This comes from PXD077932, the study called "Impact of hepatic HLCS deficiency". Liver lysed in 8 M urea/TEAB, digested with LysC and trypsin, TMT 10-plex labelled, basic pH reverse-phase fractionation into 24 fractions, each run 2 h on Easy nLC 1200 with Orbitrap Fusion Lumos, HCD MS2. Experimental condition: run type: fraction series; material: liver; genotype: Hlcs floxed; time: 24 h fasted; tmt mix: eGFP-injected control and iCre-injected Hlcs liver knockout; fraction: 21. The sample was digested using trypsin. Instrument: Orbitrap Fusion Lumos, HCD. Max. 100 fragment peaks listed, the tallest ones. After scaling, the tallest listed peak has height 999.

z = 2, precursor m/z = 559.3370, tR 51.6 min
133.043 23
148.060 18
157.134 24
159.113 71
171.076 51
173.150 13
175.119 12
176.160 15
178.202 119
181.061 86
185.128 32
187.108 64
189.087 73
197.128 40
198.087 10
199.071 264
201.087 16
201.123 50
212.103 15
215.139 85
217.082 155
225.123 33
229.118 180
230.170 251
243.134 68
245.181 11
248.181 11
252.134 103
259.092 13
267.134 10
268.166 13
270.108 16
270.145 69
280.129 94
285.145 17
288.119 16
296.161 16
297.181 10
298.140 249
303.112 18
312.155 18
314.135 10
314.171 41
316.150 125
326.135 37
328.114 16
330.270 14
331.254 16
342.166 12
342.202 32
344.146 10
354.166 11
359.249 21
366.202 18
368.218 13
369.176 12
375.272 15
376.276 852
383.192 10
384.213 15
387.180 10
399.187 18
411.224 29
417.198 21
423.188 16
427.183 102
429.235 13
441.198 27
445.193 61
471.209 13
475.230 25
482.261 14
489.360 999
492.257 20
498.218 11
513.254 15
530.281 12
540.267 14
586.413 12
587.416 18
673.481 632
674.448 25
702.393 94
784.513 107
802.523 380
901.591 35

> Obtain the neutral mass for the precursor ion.
(m/z − 1.00728) × 2 = 1116.659 Da.

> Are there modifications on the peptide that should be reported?
Yes - a TMT 6/10/11-plex tag on K8.

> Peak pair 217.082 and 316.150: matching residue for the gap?
The observed gap, 99.068, agrees with the residue mass of valine (V), 99.068.

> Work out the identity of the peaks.
376.276 [y1]; 489.360 [y2]; 673.481 [y4]; 802.523 [y5]; 901.591 [y6]; 217.082 [b2]; 316.150 [b3]; 445.193 [b4]; 359.249 [y1-NH3]; 784.513 [y5-H2O]; 199.071 [b2-H2O]; 298.140 [b3-H2O]; 427.183 [b4-H2O]; 540.267 [b5-H2O]; 189.087 [a2]; 417.198 [a4]; 157.134 [internal LA-CO]; 159.113 [internal SV-CO]; 185.128 [internal LA]; 187.108 [internal SV]; 201.123 [internal VE-CO]; 215.139 [internal EL-CO]; 225.123 [internal EL-H2O]; 229.118 [internal VE]; 243.134 [internal EL]; 296.161 [internal ELA-H2O]; 314.171 [internal ELA]; 342.202 [internal VEL]; 429.235 [internal SVEL]; 230.170 [whole tag]

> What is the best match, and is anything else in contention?
#1 ESVELALK(+229.16), very likely